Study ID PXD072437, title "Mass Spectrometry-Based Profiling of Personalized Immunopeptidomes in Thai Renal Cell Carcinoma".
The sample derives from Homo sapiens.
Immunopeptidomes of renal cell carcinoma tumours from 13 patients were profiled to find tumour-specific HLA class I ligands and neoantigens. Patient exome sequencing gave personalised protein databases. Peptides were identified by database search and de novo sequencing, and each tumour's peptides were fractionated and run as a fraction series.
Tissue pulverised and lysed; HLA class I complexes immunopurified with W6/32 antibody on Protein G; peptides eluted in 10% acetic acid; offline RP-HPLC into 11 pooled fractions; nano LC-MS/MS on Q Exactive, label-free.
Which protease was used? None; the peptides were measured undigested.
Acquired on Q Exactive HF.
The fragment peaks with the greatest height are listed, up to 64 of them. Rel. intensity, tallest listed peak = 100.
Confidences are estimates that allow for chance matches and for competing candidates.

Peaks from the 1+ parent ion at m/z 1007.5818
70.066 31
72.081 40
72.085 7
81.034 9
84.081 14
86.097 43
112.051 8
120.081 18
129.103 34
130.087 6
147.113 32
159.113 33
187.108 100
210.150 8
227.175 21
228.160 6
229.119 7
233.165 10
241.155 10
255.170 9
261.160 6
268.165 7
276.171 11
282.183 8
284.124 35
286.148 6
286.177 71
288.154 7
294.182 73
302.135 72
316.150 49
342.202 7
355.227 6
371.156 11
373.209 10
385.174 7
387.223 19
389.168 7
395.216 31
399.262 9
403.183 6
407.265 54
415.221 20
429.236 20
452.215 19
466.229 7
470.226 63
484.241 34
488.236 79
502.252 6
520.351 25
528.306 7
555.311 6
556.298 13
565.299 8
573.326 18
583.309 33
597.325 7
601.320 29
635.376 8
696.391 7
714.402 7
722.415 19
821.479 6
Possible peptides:
1. SVVSDILFK	near certain, 99%
PTMs: none
Theoretical neutral mass: 1006.5699 Da
Mass error: +4.6 ppm
Intensity explained: 77%
Bond coverage: 7 of 8
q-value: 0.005
Organism: Homo sapiens
Neutral mass: 1006.575 Da
Residues whose order the peaks leave open: S1-V2
Fragment matches: 72.081 is immonium V; 84.081 is immonium K-NH3; 86.097 is immonium L/I; 120.081 is immonium F; 129.103 is y1-H2O; 147.113 is y1; 159.113 is a2; 187.108 is b2; 227.175 is int. IL; 229.119 is int. DI; 233.165 is int. LF-CO; 261.160 is int. LF; 276.171 is y2-H2O; 284.124 is int. VSD-H2O; 286.177 is b3; 294.182 is y2; 302.135 is int. VSD; 316.150 is int. SDI; 342.202 is int. DIL; 373.209 is b4; 407.265 is y3; 415.221 is int. VSDI; 429.236 is int. SDIL; 470.226 is b5-H2O; 488.236 is b5; 520.351 is y4; 573.326 is a6; 583.309 is b6-H2O; 601.320 is b6; 635.376 is y5; 696.391 is b7-H2O; 714.402 is b7; 722.415 is y6; 821.479 is y7